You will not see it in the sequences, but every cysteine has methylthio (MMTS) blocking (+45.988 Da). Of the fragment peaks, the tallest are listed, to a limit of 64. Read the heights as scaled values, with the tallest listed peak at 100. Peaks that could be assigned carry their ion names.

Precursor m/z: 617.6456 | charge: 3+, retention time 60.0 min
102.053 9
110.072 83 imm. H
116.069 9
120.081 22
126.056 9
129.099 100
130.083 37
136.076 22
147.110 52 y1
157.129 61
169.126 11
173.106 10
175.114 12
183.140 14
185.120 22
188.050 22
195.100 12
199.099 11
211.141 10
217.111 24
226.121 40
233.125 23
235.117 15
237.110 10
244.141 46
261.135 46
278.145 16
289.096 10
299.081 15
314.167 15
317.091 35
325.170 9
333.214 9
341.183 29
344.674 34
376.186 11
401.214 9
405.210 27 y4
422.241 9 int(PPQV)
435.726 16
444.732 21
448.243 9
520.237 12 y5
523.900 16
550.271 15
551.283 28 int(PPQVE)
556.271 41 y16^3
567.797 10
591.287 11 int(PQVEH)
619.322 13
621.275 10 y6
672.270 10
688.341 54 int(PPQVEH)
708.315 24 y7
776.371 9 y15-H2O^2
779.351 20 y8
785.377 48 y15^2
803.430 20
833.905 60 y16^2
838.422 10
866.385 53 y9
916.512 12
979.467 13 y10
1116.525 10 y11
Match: ALPPQVEHLSASTDGSNK (prob. 99%)
Modifications: none
Chemical formula: C78H127N23O29
Bonds covered: 11 of 17
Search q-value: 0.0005

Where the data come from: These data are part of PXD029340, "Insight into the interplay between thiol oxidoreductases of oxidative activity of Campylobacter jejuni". Organism of origin: Campylobacter jejuni subsp. jejuni 81116. Enzymatic digestion was performed using trypsin. Recorded on Q Exactive.